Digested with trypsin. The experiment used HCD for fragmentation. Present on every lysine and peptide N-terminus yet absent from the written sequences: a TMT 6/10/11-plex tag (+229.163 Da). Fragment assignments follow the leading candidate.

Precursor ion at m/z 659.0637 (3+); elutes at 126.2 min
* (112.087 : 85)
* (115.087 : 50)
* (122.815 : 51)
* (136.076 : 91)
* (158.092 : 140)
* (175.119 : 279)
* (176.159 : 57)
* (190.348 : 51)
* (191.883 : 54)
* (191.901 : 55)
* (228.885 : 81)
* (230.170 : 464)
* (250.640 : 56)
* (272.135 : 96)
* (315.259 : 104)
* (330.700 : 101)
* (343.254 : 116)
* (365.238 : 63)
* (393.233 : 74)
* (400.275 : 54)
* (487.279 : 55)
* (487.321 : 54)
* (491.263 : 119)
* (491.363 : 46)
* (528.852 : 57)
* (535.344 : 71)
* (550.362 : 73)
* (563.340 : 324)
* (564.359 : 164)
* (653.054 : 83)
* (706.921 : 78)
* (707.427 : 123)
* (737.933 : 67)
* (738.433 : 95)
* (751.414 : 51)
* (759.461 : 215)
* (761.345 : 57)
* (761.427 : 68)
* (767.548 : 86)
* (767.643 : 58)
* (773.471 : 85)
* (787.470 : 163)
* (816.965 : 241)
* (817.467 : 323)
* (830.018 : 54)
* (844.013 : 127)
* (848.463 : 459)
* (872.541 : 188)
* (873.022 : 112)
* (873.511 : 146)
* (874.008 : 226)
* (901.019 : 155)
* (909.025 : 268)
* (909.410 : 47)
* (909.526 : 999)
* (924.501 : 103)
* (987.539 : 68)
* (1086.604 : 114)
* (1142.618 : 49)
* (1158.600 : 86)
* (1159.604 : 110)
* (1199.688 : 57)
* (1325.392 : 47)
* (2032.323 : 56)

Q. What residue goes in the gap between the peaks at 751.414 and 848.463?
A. The difference is 97.049, which corresponds to proline (P), residue mass 97.053.

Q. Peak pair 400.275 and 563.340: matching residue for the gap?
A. The spacing of 163.065 matches tyrosine (Y), whose residue mass is 163.063.

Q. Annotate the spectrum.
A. [(175.119, "y1 +R"), (751.414, "y7"), (848.463, "y8 +P"), (706.921, "y13^2"), (816.965, "y15^2 +GY"), (343.254, "b1 +I"), (400.275, "b2 +G"), (563.340, "b3 +Y"), (759.461, "b5 +PV"), (872.541, "b6 +L"), (564.359, "b8^2 +VR"), (737.933, "b11^2 +PSY"), (787.470, "b12^2 +V"), (844.013, "b13^2 +L"), (158.092, "y1-NH3"), (272.135, "y3-NH3"), (987.539, "y9-NH3"), (1086.604, "y10-NH3"), (1199.688, "y11-NH3"), (315.259, "a1"), (535.344, "a3"), (653.054, "precursor-H2O^3"), (112.087, "imm. R-NH3"), (136.076, "imm. Y"), (230.170, "whole tag"), (707.427, "y13^2+i"), (738.433, "b11^2+i"), (817.467, "y15^2+i")]

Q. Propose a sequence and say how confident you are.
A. IGYPVLVRPSYVLGGR, probability 0.99